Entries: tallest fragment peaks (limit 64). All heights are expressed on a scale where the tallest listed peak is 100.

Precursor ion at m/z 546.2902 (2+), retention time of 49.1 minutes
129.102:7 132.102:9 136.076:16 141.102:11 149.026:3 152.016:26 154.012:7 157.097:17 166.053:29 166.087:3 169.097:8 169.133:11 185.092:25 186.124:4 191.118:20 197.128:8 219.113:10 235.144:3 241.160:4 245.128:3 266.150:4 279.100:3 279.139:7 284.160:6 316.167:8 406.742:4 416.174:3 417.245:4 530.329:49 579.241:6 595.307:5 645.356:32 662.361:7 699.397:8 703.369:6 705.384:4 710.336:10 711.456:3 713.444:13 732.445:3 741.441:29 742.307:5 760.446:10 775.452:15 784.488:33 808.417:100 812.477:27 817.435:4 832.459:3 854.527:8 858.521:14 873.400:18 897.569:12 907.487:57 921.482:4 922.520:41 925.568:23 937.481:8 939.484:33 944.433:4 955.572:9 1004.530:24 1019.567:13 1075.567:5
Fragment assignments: y1 +L = 132.102 | y3 +RE = 417.245 | y4 +I = 530.329 | y5 +D = 645.356 | y6 +Y = 808.417 | y7 +V = 907.487 | b2 +SP = 185.092 | b3 +V = 284.160 | b3-H2O = 266.150 | a2 = 157.097 | Imm-Y = 136.076
Assignment: SPVYDIREL
P(correct): 0.99
Precursor error: -0.0 ppm; Bonds covered: 6 of 8; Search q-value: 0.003; Species: Homo sapiens; Order not shown by the fragments: S1-P2, R7-E8

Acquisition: organism=Homo sapiens. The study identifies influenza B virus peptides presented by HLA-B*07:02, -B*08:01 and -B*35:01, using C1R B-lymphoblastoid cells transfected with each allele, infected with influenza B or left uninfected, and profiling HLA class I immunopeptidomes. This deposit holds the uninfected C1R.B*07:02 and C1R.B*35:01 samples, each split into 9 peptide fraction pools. Sample details: strain: C1R.B*07:02; material: B-lymphoblastoid cells; genotype: transfected with HLA-B*07:02; treatment: uninfected; extract: HLA class I peptides immunopurified with W6/32 antibody; fraction: pool 9. The spectra come from peptides that were not subjected to protease digestion. Spectra from Q Exactive.